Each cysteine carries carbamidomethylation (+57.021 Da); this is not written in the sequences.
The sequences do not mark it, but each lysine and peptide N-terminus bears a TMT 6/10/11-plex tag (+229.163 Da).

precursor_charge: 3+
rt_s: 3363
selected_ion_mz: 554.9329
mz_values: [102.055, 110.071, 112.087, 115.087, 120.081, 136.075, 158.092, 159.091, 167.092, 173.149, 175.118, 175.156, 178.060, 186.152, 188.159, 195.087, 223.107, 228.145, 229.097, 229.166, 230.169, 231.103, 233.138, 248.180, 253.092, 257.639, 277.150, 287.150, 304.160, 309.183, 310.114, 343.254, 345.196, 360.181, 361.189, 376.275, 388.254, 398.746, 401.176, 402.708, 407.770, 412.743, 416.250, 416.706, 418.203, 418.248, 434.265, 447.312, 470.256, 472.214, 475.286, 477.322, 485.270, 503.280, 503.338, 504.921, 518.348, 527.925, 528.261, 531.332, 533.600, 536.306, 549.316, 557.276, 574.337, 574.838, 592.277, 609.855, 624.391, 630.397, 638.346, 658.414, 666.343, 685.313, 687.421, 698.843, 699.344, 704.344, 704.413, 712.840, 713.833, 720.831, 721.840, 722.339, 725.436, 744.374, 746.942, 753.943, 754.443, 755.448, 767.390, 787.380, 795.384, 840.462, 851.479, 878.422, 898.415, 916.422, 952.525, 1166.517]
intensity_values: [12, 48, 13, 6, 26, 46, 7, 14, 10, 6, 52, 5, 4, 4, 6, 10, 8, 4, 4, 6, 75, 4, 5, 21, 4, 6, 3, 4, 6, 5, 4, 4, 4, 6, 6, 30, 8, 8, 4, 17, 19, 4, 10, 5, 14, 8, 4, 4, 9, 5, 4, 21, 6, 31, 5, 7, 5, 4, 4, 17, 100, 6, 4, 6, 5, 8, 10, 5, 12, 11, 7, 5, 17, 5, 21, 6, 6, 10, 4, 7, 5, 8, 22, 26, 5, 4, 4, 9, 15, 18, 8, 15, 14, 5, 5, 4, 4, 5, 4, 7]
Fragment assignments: {"102.06": "immonium E", "112.09": "immonium R-NH3", "120.08": "immonium F", "136.08": "immonium Y", "158.09": "y1-NH3", "159.09": "immonium W", "175.12": "y1", "230.17": "tag ion", "304.16": "y2", "361.19": "y5(2+)", "388.25": "a1", "401.18": "y3-NH3", "416.25": "b1", "418.20": "y3", "475.29": "a2", "485.27": "b2-H2O", "503.28": "b2", "533.60": "p-CH4SO(3+)", "557.28": "y4-NH3", "638.35": "a3", "666.34": "b3", "704.34": "y5-NH3", "767.39": "a4", "795.38": "b4", "878.42": "b5-CH4SO"}
Sequence: WSYEM(ox)FRNER
Estimated probability: 99%
Lower-ranked matches: none
PTMs: oxidation on M5
Precursor error: -3.3 ppm
Intensity explained: 44%
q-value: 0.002
Protein match: Acetyl-CoA carboxylase 1 (Acaca, Q5SWU9)
Neutral mass: 1661.777 Da
Order taken from the database: F6-R7

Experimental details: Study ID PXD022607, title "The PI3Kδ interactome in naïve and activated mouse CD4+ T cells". Material from Mus musculus was analysed. Recorded for this sample: material: CD4+ T cell blasts; extract: streptavidin affinity purification; mixed: p110δ-AviTag vs control pull-down, unstimulated vs TCR-stimulated. Protein cleavage by trypsin. Mass spectrometer Q Exactive Plus, fragmentation HCD.